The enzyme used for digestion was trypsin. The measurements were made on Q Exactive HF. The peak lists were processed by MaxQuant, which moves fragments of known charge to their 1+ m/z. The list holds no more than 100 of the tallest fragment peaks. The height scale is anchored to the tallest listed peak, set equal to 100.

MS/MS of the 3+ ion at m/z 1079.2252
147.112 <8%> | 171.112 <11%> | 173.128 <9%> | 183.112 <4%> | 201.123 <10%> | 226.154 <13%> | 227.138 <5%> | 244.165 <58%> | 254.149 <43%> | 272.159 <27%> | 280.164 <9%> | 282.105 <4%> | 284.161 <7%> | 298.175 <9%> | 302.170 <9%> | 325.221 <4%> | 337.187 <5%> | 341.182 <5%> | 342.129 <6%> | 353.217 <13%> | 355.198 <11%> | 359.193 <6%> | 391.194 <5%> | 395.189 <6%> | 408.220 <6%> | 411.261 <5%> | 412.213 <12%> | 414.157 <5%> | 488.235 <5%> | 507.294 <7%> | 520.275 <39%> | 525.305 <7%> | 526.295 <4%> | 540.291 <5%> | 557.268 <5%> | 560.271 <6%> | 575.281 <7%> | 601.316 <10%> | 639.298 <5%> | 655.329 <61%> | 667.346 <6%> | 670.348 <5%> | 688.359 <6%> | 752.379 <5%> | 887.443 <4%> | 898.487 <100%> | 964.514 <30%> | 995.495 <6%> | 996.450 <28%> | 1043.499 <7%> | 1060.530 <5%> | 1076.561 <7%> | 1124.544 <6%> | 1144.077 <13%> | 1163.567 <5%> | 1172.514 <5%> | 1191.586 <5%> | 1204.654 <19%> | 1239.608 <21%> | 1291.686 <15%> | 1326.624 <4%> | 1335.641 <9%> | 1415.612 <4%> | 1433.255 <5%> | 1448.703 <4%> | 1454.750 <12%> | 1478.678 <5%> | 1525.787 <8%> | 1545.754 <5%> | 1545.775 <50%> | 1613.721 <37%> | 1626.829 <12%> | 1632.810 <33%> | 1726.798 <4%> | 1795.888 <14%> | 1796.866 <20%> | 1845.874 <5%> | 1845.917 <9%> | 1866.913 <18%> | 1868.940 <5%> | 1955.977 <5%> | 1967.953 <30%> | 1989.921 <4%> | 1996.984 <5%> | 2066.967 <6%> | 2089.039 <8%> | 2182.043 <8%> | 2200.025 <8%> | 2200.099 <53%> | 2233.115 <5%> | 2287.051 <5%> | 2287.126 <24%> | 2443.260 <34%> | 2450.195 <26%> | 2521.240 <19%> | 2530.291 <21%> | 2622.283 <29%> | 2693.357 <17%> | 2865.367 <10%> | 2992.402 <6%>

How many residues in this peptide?
It has 30 residues.

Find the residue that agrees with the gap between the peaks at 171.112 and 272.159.
The gap amounts to 101.047; the matching residue is threonine (T) at residue mass 101.048.

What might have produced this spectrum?
1) GITVTAYSPLGSPNRPWAKPEDPSLLEDPK (confidence 0.99)

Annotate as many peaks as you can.
898.487 y8; 655.329 internal PSLLED; 244.165 y2; 254.149 b3-H2O; 2443.260 y22; 272.159 b3; 2530.291 y23; 1239.608 y11; 2693.357 y24; 226.154 y2-H2O; 353.217 b4-H2O; 355.198 internal KPE; 171.112 b2; 601.316 y5; 280.164 internal SPL-H2O; 298.175 internal SPL; 302.170 internal TVT; 147.112 y1; 284.161 internal TVT-H2O; 525.305 b6-H2O; 995.495 y9-H2O; 1124.544 y10-H2O; 342.129 internal PED; 359.193 y3; 688.359 b7-H2O; 488.235 y4; 337.187 internal KPE-H2O; 639.298 internal PEDPSL; 227.138 y2-NH3; 341.182 y3-H2O; 411.261 internal PSLL; 2233.115 y20

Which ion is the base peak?
The peak at m/z 898.487 is y8: the last 8 residues (PSLLEDPK), charge 1+.

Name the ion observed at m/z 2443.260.
Identity of m/z 2443.260: y22 - the last 22 residues (PLGSPNRPWAKPEDPSLLEDPK), charge 1+.

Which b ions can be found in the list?
b2 and b3.

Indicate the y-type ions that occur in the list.
y1, y2, y3, y4, y5, y8, y11, y20, y22, y23 and y24.